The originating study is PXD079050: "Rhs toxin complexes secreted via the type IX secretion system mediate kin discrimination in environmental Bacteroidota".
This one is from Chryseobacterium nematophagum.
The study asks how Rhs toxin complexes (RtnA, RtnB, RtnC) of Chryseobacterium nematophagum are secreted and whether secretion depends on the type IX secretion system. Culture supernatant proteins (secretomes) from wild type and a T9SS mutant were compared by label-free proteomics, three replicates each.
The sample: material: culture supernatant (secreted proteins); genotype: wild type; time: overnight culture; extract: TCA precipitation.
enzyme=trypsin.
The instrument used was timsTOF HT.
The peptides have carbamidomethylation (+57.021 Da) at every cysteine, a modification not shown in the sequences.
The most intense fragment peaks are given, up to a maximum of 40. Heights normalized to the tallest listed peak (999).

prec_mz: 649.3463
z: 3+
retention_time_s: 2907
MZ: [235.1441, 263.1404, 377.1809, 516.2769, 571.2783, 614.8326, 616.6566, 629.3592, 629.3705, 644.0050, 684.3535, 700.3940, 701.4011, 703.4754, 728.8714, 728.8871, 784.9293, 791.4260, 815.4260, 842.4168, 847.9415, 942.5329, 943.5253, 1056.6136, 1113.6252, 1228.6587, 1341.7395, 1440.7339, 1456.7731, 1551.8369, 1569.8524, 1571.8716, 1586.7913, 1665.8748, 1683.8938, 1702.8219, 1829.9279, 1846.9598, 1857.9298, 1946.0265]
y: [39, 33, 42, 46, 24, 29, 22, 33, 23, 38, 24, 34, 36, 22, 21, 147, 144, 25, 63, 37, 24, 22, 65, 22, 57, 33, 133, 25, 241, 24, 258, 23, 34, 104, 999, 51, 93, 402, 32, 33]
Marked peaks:
516.2769,y(5)
629.3592,y(6) +L
700.3940,y(7) +A
815.4260,y(8) +N(+0.98)
943.5253,y(9) +K
1056.6136,y(10) +L
1113.6252,y(11) +G
1228.6587,y(12) +N(+0.98)
614.8326,y(12)^2+
1341.7395,y(13) +I
1456.7731,y(14) +D
728.8871,y(14)^2+
1569.8524,y(15) +L
1683.8938,y(16) +N
1846.9598,y(17) +Y
263.1404,b(2) +VY
377.1809,b(3) +N
1551.8369,y(15)-H2O
1665.8748,y(16)-H2O
1829.9279,y(17)-NH3
235.1441,a(2)
1946.0265,p
Candidate sequences: {"VYNLDIN(+0.98)GLKN(+0.98)ALSNAPK": "99%"}
Mods: deamidation on N7 and deamidation on N11 | Elemental formula: C86H140N22O29 | Calculated mass: 1945.0157 Da | Intensity explained: 82% | Bonds covered: 13 of 17